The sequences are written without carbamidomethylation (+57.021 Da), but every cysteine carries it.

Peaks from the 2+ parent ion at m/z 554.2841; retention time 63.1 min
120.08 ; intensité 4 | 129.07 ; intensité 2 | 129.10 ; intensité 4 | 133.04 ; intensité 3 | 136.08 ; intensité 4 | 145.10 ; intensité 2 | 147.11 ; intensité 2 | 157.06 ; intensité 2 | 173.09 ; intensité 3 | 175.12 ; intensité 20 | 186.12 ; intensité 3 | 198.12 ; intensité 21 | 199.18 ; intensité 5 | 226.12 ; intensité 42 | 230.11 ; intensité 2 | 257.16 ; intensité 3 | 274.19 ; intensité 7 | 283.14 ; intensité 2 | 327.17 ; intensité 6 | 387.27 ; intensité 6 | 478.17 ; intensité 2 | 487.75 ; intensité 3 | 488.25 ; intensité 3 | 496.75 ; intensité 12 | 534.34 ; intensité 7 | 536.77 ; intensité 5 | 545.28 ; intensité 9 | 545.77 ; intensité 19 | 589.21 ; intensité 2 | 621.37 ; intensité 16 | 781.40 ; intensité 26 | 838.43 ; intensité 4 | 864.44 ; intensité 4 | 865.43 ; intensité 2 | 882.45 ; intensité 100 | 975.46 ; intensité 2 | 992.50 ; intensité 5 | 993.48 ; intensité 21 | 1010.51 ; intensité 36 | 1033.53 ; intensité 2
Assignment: PQTCSFIVR
Est. probability: 99%
Theoretical neutral mass: 1106.5543 Da
Share of listed intensity explained: 88%
Precursor neutral mass: 1106.554 Da
Peptide ends: one end was not made by the enzyme
Order not fixed by the main ion series: none
Matched peaks:
imm. F 120.08
imm. C(cam) 133.04
y1 175.12
a2 198.12
b2 226.12
internal QT 230.11
y2-NH3 257.16
y2 274.19
b3 327.17
y3 387.27
y8-H2O^2 496.75
y4 534.34
precursor-H2O^2 545.28
precursor-NH3^2 545.77
y5 621.37
y6 781.40
y7-H2O 864.44
y7 882.45
y8-H2O 992.50
y8-NH3 993.48
y8 1010.51

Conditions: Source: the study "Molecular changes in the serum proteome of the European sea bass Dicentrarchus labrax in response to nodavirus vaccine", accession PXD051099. The material is from Dicentrarchus labrax. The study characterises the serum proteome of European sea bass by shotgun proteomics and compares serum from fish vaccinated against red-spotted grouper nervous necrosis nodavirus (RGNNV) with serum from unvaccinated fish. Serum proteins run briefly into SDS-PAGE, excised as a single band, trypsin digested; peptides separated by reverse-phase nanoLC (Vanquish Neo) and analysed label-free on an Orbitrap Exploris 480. Sample details: material: blood serum. The enzyme used for digestion was trypsin. The mass spectrometer used for acquisition was Orbitrap Exploris 480.